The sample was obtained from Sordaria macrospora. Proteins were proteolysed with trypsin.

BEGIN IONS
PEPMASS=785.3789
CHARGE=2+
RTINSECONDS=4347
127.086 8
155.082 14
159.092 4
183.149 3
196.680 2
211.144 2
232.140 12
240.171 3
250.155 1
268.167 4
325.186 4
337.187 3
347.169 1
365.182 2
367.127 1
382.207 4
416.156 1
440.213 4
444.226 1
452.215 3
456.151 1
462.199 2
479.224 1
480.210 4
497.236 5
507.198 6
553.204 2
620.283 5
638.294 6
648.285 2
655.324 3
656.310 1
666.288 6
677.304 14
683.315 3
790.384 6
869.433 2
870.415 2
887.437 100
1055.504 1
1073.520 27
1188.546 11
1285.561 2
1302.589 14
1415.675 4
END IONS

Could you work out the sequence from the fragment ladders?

Since the precursor at m/z 785.3789 has charge 2+, its neutral mass is 1568.743 Da.

The y ions, taken from the C-terminus, build up from water plus a proton (19.018):
y2 232.140: +213.122 = a gap that may be G + R, or N + V (this step gives no order)
y3 347.169: +115.029 = D
y4 507.198: +160.029 = C(+57.02)
y5 620.283: +113.085 = L/I
y6 677.304: +57.021 = G
y7 790.384: +113.080 = L/I
y8 887.437: +97.053 = P
y9 1073.520: +186.083 = W
y10 1188.546: +115.026 = D
y11 1302.589: +114.043 = N
y12 1415.675: +113.086 = L/I
From the final y ion to the full peptide (MH+): 154.08 = a gap that may be G + P (this step gives no order)

b series, read from the N-terminus, beginning at a proton (1.007):
b2 155.082: +154.075 = a gap that may be G + P (this step gives no order)
b3 268.167: +113.085 = L/I
b4 382.207: +114.040 = N
b5 497.236: +115.029 = D
b6 683.315: +186.079 = W

These steps get as far as [154.075 Da]LNDWPLGLC[Carbamidomethyl]D[213.122 Da], leaving the gaps open. Mass does not tell L from I, so L stands for either.

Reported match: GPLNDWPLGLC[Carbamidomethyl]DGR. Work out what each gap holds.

The gap of 154.075 is GP, calculated 154.074.
The gap of 213.122 is GR, calculated 213.123.
Whole peptide: calculated 1568.741 Da, measured 1568.743.

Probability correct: 99%
Ion assignments: 887.437 y8, 1073.520 y9, 155.082 b2, 1302.589 y11, 677.304 y6, 232.140 y2, 1188.546 y10, 127.086 a2, 666.288 b6-NH3, 507.198 y4, 790.384 y7, 620.283 y5, 497.236 b5, 440.213 PLND internal, 268.167 b3, 480.210 b5-NH3, 159.092 immonium W, 325.186 PLN internal, 1415.675 y12, 382.207 b4, 655.324 a6, 683.315 b6, 240.171 a3, 183.149 PL-CO internal, 870.415 y8-NH3, 869.433 y8-H2O, 211.144 PL internal, 1285.561 y11-NH3, 365.182 b4-NH3, 250.155 b3-H2O, 347.169 y3, 1055.504 y9-H2O, 656.310 PLGLC[Carbamidomethyl]D internal, 444.226 y8^2+, 479.224 b5-H2O, 416.156 NDW internal